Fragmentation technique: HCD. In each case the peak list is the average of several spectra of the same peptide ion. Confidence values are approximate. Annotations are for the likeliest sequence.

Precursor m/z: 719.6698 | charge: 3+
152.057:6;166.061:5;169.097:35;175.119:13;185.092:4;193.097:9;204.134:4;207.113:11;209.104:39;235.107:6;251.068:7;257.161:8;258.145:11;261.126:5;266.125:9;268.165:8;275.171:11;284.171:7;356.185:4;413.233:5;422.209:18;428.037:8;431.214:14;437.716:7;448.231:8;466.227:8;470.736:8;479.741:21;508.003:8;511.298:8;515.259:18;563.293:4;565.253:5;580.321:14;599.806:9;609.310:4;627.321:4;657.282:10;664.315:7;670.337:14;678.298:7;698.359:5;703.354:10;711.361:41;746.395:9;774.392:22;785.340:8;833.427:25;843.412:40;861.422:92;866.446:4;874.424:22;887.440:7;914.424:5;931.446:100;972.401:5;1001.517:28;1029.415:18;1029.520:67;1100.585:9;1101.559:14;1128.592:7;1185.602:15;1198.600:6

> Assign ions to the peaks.
169.097 [internal PA], 185.092 [internal SP], 207.113 [a2], 235.107 [b2], 257.161 [y2-H2O], 258.145 [y2-NH3], 266.125 [internal HQ], 268.165 [internal PAV], 275.171 [y2], 356.185 [y6-H3PO4²⁺], 422.209 [b9-H2O²⁺], 431.214 [b9²⁺], 437.716 [y7-H3PO4²⁺], 448.231 [b4], 466.227 [y8-H3PO4²⁺], 470.736 [b10-H2O²⁺], 479.741 [b10²⁺], 511.298 [y4], 515.259 [b11²⁺], 580.321 [y5-H3PO4], 599.806 [y11-H3PO4²⁺], 678.298 [y5], 703.354 [b7], 711.361 [y6-H3PO4], 746.395 [a8], 774.392 [b8], 833.427 [a9], 843.412 [b9-H2O], 861.422 [b9], 874.424 [y7-H3PO4], 931.446 [y8-H3PO4], 972.401 [y7], 1001.517 [a11], 1029.415 [y8], 1029.520 [b11], 1101.559 [y10-H3PO4], 1185.602 [b13], 1198.600 [y11-H3PO4]

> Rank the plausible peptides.
* YAGRPASASPAVGYMS(+79.97)VHQK - secure

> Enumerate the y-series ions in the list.
y2, y4, y5, y7 and y8.